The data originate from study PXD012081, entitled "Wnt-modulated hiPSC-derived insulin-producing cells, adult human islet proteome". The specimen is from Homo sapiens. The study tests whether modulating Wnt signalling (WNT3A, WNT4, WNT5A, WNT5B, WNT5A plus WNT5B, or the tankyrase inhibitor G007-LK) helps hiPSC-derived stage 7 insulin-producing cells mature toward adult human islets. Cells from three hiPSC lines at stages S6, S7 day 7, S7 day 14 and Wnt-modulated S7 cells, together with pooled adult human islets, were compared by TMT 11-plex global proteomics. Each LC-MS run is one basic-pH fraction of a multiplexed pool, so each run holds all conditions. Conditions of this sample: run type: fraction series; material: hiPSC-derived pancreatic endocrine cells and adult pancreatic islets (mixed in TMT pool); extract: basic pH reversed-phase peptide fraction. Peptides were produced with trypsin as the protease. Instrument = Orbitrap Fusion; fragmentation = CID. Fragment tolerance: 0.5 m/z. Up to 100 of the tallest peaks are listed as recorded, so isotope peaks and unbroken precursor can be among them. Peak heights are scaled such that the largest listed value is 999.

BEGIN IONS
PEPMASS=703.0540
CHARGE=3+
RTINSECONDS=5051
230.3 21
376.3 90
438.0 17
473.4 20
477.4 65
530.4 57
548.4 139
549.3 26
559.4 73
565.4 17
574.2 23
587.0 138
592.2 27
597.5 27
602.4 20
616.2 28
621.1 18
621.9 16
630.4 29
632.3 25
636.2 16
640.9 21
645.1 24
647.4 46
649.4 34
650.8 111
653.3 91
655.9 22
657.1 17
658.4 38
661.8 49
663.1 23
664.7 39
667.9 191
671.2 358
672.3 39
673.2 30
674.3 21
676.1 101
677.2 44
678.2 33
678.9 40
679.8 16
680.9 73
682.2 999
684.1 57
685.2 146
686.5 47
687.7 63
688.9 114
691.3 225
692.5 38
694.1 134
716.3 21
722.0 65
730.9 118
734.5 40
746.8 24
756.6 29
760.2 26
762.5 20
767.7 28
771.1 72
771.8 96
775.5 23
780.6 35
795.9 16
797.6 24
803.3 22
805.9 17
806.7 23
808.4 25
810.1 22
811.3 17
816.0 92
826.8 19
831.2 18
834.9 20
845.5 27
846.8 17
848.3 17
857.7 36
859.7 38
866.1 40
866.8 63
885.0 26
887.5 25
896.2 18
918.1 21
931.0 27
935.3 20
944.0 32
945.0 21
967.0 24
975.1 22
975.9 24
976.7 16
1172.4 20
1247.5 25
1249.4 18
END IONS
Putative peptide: [TMT6plex]-SLEPM[Oxidation]AGQLSNSVATK[TMT6plex] (90%)
Mods: a TMT 6/10/11-plex tag on the N-terminus, oxidation on M5 and a TMT 6/10/11-plex tag on K16 | Formula: C84[13C]8H157N21[15N]2O30S | Monoisotopic mass: 2106.1397 Da | Error: +0.2 ppm | Explained intensity: 18% | Protein's organism: Homo sapiens | Neutral mass: 2106.140 Da | Order not shown by the fragments: S1-E3, P4-M5, A6-L9, S10-N11
Peaks accounted for:
mz,ion
376.3,y1
477.4,y2
548.4,y3
549.3,y3 isotope
559.4,b3
587.0,b9 2+
647.4,y4
653.3,y11 2+
730.9,b12 2+
734.5,y5
771.8,b13-H2O 2+ or b13-NH3 2+
803.3,b5
816.0,b14 2+